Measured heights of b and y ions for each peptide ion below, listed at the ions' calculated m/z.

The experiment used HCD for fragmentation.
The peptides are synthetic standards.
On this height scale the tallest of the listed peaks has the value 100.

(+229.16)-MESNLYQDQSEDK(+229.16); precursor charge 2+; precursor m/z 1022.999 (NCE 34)
m/z:361.21, rel_int:25, ion:b1+
m/z:376.28, rel_int:100, ion:y1+
m/z:490.25, rel_int:36, ion:b2+
m/z:491.30, rel_int:22, ion:y2+
m/z:577.29, rel_int:14, ion:b3+
m/z:620.35, rel_int:11, ion:y3+
m/z:691.33, rel_int:39, ion:b4+
m/z:707.38, rel_int:20, ion:y4+
m/z:804.41, rel_int:38, ion:b5+
m/z:835.44, rel_int:40, ion:y5+
m/z:950.46, rel_int:22, ion:y6+
m/z:967.48, rel_int:26, ion:b6+
m/z:1078.52, rel_int:16, ion:y7+
m/z:1095.53, rel_int:14, ion:b7+
m/z:1210.56, rel_int:37, ion:b8+
m/z:1241.58, rel_int:22, ion:y8+
m/z:1338.62, rel_int:7, ion:b9+
m/z:1354.67, rel_int:7, ion:y9+
m/z:1425.65, rel_int:3, ion:b10+
m/z:1468.71, rel_int:4, ion:y10+
m/z:1554.69, rel_int:4, ion:b11+
m/z:1555.74, rel_int:7, ion:y11+
m/z:1669.72, rel_int:10, ion:b12+
m/z:1684.79, rel_int:3, ion:y12+

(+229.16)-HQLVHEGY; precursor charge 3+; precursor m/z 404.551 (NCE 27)
m/z:182.08, rel_int:59, ion:y1+
m/z:184.12, rel_int:25, ion:b1++
m/z:239.10, rel_int:25, ion:y2+
m/z:248.15, rel_int:45, ion:b2++
m/z:304.69, rel_int:21, ion:b3++
m/z:354.22, rel_int:11, ion:b4++
m/z:367.23, rel_int:75, ion:b1+
m/z:422.75, rel_int:59, ion:b5++
m/z:487.27, rel_int:28, ion:b6++
m/z:495.29, rel_int:35, ion:b2+
m/z:505.20, rel_int:23, ion:y4+
m/z:515.79, rel_int:46, ion:b7++
m/z:604.27, rel_int:25, ion:y5+
m/z:608.37, rel_int:40, ion:b3+
m/z:707.44, rel_int:100, ion:b4+
m/z:717.36, rel_int:17, ion:y6+

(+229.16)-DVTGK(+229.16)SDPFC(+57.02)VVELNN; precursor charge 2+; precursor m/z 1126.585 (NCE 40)
m/z:133.06, rel_int:11, ion:y1+
m/z:247.10, rel_int:21, ion:y2+
m/z:345.20, rel_int:79, ion:b1+
m/z:444.27, rel_int:32, ion:b2+
m/z:602.33, rel_int:11, ion:b4+
m/z:629.86, rel_int:11, ion:b8++
m/z:703.39, rel_int:42, ion:b9++
m/z:783.41, rel_int:100, ion:b10++
m/z:832.94, rel_int:37, ion:b11++
m/z:882.47, rel_int:21, ion:b12++
m/z:947.00, rel_int:16, ion:b13++
m/z:959.59, rel_int:11, ion:b5+
m/z:1003.54, rel_int:11, ion:b14++
m/z:1161.65, rel_int:47, ion:b7+

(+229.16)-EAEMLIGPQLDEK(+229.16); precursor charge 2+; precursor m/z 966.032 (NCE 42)
m/z:359.21, rel_int:42, ion:b1+
m/z:376.28, rel_int:32, ion:y1+
m/z:430.25, rel_int:27, ion:b2+
m/z:505.32, rel_int:42, ion:y2+
m/z:559.29, rel_int:100, ion:b3+
m/z:620.35, rel_int:13, ion:y3+
m/z:690.33, rel_int:75, ion:b4+
m/z:733.43, rel_int:8, ion:y4+
m/z:803.42, rel_int:40, ion:b5+
m/z:916.50, rel_int:7, ion:b6+
m/z:958.54, rel_int:7, ion:y6+
m/z:973.52, rel_int:4, ion:b7+
m/z:1015.56, rel_int:15, ion:y7+
m/z:1128.65, rel_int:3, ion:y8+

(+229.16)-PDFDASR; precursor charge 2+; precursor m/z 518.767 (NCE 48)
m/z:175.12, rel_int:78, ion:y1+
m/z:262.15, rel_int:10, ion:y2+
m/z:298.15, rel_int:7, ion:y5++
m/z:333.19, rel_int:100, ion:y3+
m/z:442.25, rel_int:56, ion:b2+
m/z:448.22, rel_int:7, ion:y4+
m/z:589.32, rel_int:12, ion:b3+
m/z:595.28, rel_int:36, ion:y5+
m/z:704.35, rel_int:50, ion:b4+
m/z:710.31, rel_int:5, ion:y6+
m/z:775.38, rel_int:4, ion:b5+

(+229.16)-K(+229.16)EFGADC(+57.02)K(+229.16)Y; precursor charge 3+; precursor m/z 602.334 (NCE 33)
m/z:182.08, rel_int:7, ion:y1+
m/z:294.22, rel_int:11, ion:b1++
m/z:358.74, rel_int:53, ion:b2++
m/z:432.27, rel_int:28, ion:b3++
m/z:460.78, rel_int:19, ion:b4++
m/z:496.30, rel_int:14, ion:b5++
m/z:539.34, rel_int:12, ion:y2+
m/z:545.27, rel_int:3, ion:y7++
m/z:553.82, rel_int:100, ion:b6++
m/z:587.43, rel_int:4, ion:b1+
m/z:633.83, rel_int:8, ion:b7++
m/z:699.37, rel_int:54, ion:y3+
m/z:716.47, rel_int:5, ion:b2+
m/z:814.40, rel_int:15, ion:y4+
m/z:885.43, rel_int:8, ion:y5+
m/z:920.56, rel_int:3, ion:b4+
m/z:942.46, rel_int:16, ion:y6+
m/z:1089.52, rel_int:11, ion:y7+
m/z:1106.62, rel_int:6, ion:b6+
m/z:1218.57, rel_int:4, ion:y8+

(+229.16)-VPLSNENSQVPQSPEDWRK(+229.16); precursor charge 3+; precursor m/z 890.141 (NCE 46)
m/z:329.24, rel_int:100, ion:b1+
m/z:359.73, rel_int:15, ion:y3++
m/z:376.28, rel_int:68, ion:y1+
m/z:426.29, rel_int:10, ion:b2+
m/z:532.38, rel_int:4, ion:y2+
m/z:539.38, rel_int:28, ion:b3+
m/z:626.41, rel_int:19, ion:b4+
m/z:686.36, rel_int:3, ion:y9++
m/z:718.46, rel_int:43, ion:y3+
m/z:740.45, rel_int:17, ion:b5+
m/z:833.48, rel_int:5, ion:y4+
m/z:869.49, rel_int:11, ion:b6+
m/z:983.54, rel_int:5, ion:b7+
m/z:1059.58, rel_int:4, ion:y6+
m/z:1070.57, rel_int:4, ion:b8+
m/z:1371.72, rel_int:10, ion:y9+

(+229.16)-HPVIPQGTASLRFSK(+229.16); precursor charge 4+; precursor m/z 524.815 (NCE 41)
m/z:184.12, rel_int:3, ion:b1++
m/z:232.64, rel_int:5, ion:b2++
m/z:282.18, rel_int:11, ion:b3++
m/z:367.23, rel_int:100, ion:b1+
m/z:376.28, rel_int:7, ion:y1+
m/z:463.31, rel_int:10, ion:y2+
m/z:464.28, rel_int:14, ion:b2+
m/z:474.28, rel_int:3, ion:y11+++
m/z:483.80, rel_int:5, ion:y6++
m/z:519.32, rel_int:4, ion:y7++
m/z:563.35, rel_int:52, ion:b3+
m/z:569.84, rel_int:6, ion:y8++
m/z:598.35, rel_int:49, ion:y9++
m/z:610.38, rel_int:16, ion:y3+
m/z:662.38, rel_int:50, ion:y10++
m/z:676.43, rel_int:15, ion:b4+
m/z:710.91, rel_int:79, ion:y11++
m/z:767.45, rel_int:3, ion:y12++
m/z:1037.63, rel_int:3, ion:y7+
m/z:1195.70, rel_int:5, ion:y9+
m/z:1323.76, rel_int:2, ion:y10+

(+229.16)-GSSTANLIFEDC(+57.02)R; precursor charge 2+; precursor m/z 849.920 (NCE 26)
m/z:335.15, rel_int:100, ion:y2+
m/z:860.47, rel_int:11, ion:b7+
m/z:973.55, rel_int:22, ion:b8+
m/z:1364.69, rel_int:56, ion:b11+

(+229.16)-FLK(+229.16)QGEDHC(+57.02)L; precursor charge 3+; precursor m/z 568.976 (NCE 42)
m/z:132.10, rel_int:2, ion:y1+
m/z:292.13, rel_int:14, ion:y2+
m/z:377.24, rel_int:11, ion:b1+
m/z:424.29, rel_int:11, ion:b3++
m/z:429.19, rel_int:2, ion:y3+
m/z:488.32, rel_int:8, ion:b4++
m/z:490.32, rel_int:5, ion:b2+
m/z:516.83, rel_int:8, ion:b5++
m/z:581.36, rel_int:19, ion:b6++
m/z:638.87, rel_int:100, ion:b7++
m/z:707.40, rel_int:3, ion:b8++
m/z:787.41, rel_int:2, ion:b9++
m/z:1276.73, rel_int:1, ion:b7+

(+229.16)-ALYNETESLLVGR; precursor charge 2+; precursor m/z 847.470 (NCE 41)
m/z:175.12, rel_int:44, ion:y1+
m/z:232.14, rel_int:18, ion:y2+
m/z:301.21, rel_int:100, ion:b1+
m/z:331.21, rel_int:13, ion:y3+
m/z:414.29, rel_int:57, ion:b2+
m/z:444.29, rel_int:11, ion:y4+
m/z:557.38, rel_int:8, ion:y5+
m/z:577.35, rel_int:28, ion:b3+
m/z:644.41, rel_int:28, ion:y6+
m/z:691.40, rel_int:23, ion:b4+
m/z:773.45, rel_int:7, ion:y7+
m/z:820.44, rel_int:26, ion:b5+
m/z:874.50, rel_int:15, ion:y8+
m/z:921.49, rel_int:10, ion:b6+
m/z:1003.54, rel_int:6, ion:y9+
m/z:1050.53, rel_int:13, ion:b7+
m/z:1117.58, rel_int:10, ion:y10+
m/z:1137.56, rel_int:15, ion:b8+
m/z:1250.65, rel_int:4, ion:b9+
m/z:1280.65, rel_int:10, ion:y11+
m/z:1363.73, rel_int:2, ion:b10+
m/z:1393.73, rel_int:7, ion:y12+

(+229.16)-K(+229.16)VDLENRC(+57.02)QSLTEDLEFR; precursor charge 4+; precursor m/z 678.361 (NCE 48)
m/z:175.12, rel_int:79, ion:y1+
m/z:294.22, rel_int:14, ion:b1++
m/z:322.19, rel_int:100, ion:y2+
m/z:343.75, rel_int:5, ion:b2++
m/z:401.27, rel_int:91, ion:b3++
m/z:438.60, rel_int:2, ion:b7+++
m/z:451.23, rel_int:7, ion:y3+
m/z:457.81, rel_int:10, ion:b4++
m/z:522.33, rel_int:18, ion:b5++
m/z:534.63, rel_int:2, ion:b9+++
m/z:563.64, rel_int:3, ion:b10+++
m/z:564.31, rel_int:41, ion:y4+
m/z:579.35, rel_int:11, ion:b6++
m/z:587.43, rel_int:7, ion:b1+
m/z:601.34, rel_int:2, ion:b11+++
m/z:635.02, rel_int:1, ion:b12+++
m/z:657.40, rel_int:2, ion:b7++
m/z:679.34, rel_int:9, ion:y5+
m/z:686.50, rel_int:2, ion:b2+
m/z:716.38, rel_int:2, ion:b14+++
m/z:737.42, rel_int:2, ion:b8++
m/z:801.52, rel_int:7, ion:b3+
m/z:808.38, rel_int:5, ion:y6+
m/z:834.39, rel_int:2, ion:y13++
m/z:844.96, rel_int:2, ion:b10++
m/z:909.43, rel_int:7, ion:y7+
m/z:955.46, rel_int:2, ion:y15++
m/z:1022.52, rel_int:3, ion:y8+
m/z:1043.65, rel_int:2, ion:b5+
m/z:1074.06, rel_int:2, ion:b14++
m/z:1109.55, rel_int:5, ion:y9+
m/z:1157.69, rel_int:1, ion:b6+
m/z:1237.61, rel_int:1, ion:y10+

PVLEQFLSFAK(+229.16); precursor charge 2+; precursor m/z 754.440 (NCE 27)
m/z:197.13, rel_int:34, ion:b2+
m/z:310.21, rel_int:31, ion:b3+
m/z:376.28, rel_int:57, ion:y1+
m/z:439.26, rel_int:36, ion:b4+
m/z:447.31, rel_int:52, ion:y2+
m/z:567.31, rel_int:34, ion:b5+
m/z:594.38, rel_int:50, ion:y3+
m/z:681.41, rel_int:100, ion:y4+
m/z:714.38, rel_int:36, ion:b6+
m/z:794.50, rel_int:70, ion:y5+
m/z:827.47, rel_int:22, ion:b7+
m/z:914.50, rel_int:9, ion:b8+
m/z:941.57, rel_int:48, ion:y6+
m/z:1069.62, rel_int:24, ion:y7+
m/z:1198.67, rel_int:14, ion:y8+
m/z:1311.75, rel_int:7, ion:y9+

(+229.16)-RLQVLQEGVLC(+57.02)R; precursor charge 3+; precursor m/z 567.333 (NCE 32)
m/z:175.12, rel_int:47, ion:y1+
m/z:193.64, rel_int:7, ion:b1++
m/z:314.21, rel_int:20, ion:b3++
m/z:335.15, rel_int:17, ion:y2+
m/z:363.74, rel_int:23, ion:b4++
m/z:386.27, rel_int:3, ion:b1+
m/z:420.29, rel_int:47, ion:b5++
m/z:431.22, rel_int:13, ion:y7++
m/z:448.23, rel_int:31, ion:y3+
m/z:484.32, rel_int:79, ion:b6++
m/z:499.36, rel_int:9, ion:b2+
m/z:547.30, rel_int:14, ion:y4+
m/z:548.84, rel_int:70, ion:b7++
m/z:577.35, rel_int:66, ion:b8++
m/z:604.32, rel_int:100, ion:y5+
m/z:626.88, rel_int:97, ion:b9++
m/z:683.42, rel_int:53, ion:b10++
m/z:726.48, rel_int:13, ion:b4+
m/z:733.37, rel_int:81, ion:y6+
m/z:763.44, rel_int:26, ion:b11++
m/z:839.57, rel_int:13, ion:b5+
m/z:861.42, rel_int:72, ion:y7+
m/z:967.62, rel_int:5, ion:b6+
m/z:974.51, rel_int:36, ion:y8+
m/z:1073.58, rel_int:9, ion:y9+
m/z:1153.69, rel_int:6, ion:b8+
m/z:1252.76, rel_int:3, ion:b9+